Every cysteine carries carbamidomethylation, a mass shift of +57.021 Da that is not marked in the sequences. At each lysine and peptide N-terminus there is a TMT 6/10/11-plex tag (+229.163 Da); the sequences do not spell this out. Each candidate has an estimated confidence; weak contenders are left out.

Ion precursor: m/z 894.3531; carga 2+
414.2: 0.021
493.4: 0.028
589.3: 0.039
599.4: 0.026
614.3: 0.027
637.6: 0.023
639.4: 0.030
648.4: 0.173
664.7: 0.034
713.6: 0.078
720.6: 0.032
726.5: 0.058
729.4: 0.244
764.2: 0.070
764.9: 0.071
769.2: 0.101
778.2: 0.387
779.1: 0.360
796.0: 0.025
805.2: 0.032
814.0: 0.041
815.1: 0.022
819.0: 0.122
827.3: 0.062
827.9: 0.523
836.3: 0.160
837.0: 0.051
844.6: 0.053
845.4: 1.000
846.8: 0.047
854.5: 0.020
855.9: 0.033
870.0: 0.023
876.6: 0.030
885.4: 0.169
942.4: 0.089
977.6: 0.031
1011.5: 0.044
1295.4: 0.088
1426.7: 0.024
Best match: GSSQHTDS[+79.9663]GEMEVD
How sure: 99%
Close rivals: none
Error: -0.2 ppm
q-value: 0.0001
Neutral mass: 1786.692 Da
Order taken from the database: G1-Q4, S8-E10
Identified fragments:
- y_4, 493.4
- b_4, 589.3
- b_10-H3PO4++, 599.4
- b_10++, 648.4
- b_5, 726.5
- b_12-H3PO4++, 729.4
- b_12-H2O++, 769.2
- b_12++, 778.2
- b_13-H2O++, 819.0
- b_6, 827.3
- b_13++, 827.9
- prec-H3PO4++, 845.4
- prec-H2O++, 885.4
- b_7, 942.4
- b_8-H3PO4, 1011.5
- b_10, 1295.4
- b_11, 1426.7

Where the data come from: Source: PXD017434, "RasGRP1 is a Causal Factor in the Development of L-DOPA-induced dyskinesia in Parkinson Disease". Material from Mus musculus was analysed. Sample conditions: material: striatum; treatment: L-DOPA; extract: phosphopeptide enrichment (Fe-NTA). The protease used was trypsin. The spectra come from Orbitrap Fusion, and fragmentation was by CID. Fragments were measured at unit resolution, so match them within 0.5 m/z.